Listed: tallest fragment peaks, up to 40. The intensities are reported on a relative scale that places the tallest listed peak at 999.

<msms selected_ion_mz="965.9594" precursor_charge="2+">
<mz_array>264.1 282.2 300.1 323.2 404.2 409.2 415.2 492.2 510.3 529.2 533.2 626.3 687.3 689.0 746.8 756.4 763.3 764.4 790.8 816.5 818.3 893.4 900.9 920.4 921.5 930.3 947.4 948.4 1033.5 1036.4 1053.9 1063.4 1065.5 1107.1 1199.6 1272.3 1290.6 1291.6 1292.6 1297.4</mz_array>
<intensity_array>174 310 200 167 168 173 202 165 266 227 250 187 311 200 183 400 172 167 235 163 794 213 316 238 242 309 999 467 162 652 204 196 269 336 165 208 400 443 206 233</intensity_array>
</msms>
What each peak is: 404.2 [y(3)]; 409.2 [b(4)-H2O]; 510.3 [b(5)-H2O]; 533.2 [y(4)]; 756.4 [b(7)]; 763.3 [y(6)]; 947.4 [y(8)]; 948.4 [y(8) 13C]; 1290.6 [y(11)]
Proposed peptides:
- IDPTTIDLDPSTEEQEK (very likely)
Chemical formula: C81H131N19O35
Matched intensity: 29%
Cleavages seen: 6 of 16
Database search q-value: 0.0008
Protein: Hemolysin-type calcium-binding region (Tery_3470, Q10YW4)
Organism: Trichodesmium erythraeum

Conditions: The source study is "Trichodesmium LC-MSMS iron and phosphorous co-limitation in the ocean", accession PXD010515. Derived from Trichodesmium erythraeum IMS101. Conditions of this sample: strain: IMS101. Digestion of the proteins employed trypsin. The mass spectrometer was Orbitrap Fusion. Fragments were measured at unit resolution, so match them within 0.5 m/z.